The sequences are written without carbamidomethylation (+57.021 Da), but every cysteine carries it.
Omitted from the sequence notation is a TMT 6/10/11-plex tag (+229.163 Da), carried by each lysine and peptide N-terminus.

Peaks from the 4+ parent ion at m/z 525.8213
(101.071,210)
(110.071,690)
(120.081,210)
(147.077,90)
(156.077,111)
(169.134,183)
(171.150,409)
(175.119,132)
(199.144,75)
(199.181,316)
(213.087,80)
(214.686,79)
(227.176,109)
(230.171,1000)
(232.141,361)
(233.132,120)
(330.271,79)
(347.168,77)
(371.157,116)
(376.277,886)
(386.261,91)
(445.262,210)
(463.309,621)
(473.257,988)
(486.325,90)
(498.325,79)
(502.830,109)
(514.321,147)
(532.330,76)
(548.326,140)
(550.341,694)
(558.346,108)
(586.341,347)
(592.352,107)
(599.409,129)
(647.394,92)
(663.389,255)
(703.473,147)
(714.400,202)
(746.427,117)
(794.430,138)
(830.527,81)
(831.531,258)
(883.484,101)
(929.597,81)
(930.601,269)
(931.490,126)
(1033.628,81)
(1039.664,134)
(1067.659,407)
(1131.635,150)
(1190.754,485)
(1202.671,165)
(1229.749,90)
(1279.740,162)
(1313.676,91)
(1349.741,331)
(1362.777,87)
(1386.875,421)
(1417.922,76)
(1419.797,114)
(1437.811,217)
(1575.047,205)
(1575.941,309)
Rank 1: GGEIQPVSVKVGDK
Estimated probability: 99%
Lower-ranked matches: -
Formula: C85[13C]12H165N20[15N]3O27 | Cleavages seen: 8 of 13 | Protein: 10 kDa heat shock protein, mitochondrial (HSPE1, P61604) | Organism: Homo sapiens | Order taken from the database: G1-E3, P6-V7, S8-V9, G12-D13
What each peak is:
mz,ion
101.071,imm. Q
230.171,tag ion
376.277,y1
445.262,a3
473.257,b3
502.830,y5²⁺
548.326,y3
558.346,a4
586.341,b4
647.394,y4
714.400,b5
794.430,b6-NH3
1190.754,y7
1386.875,y9

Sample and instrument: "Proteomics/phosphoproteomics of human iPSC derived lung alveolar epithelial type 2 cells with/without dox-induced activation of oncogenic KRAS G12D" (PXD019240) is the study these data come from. Taxon: Homo sapiens. Experimental condition: strain: iPSC line with NKX2-1 GFP and SFTPC tdTomato reporters; material: iPSC-derived alveolar epithelial type 2 cells; genotype: doxycycline-inducible KRAS G12D in AAVS1; extract: whole proteome; tmt mix: doxycycline vs vehicle. Digested with trypsin. Instrument | Q Exactive HF-X. Charge deconvolution was applied to those fragments whose charge was readable.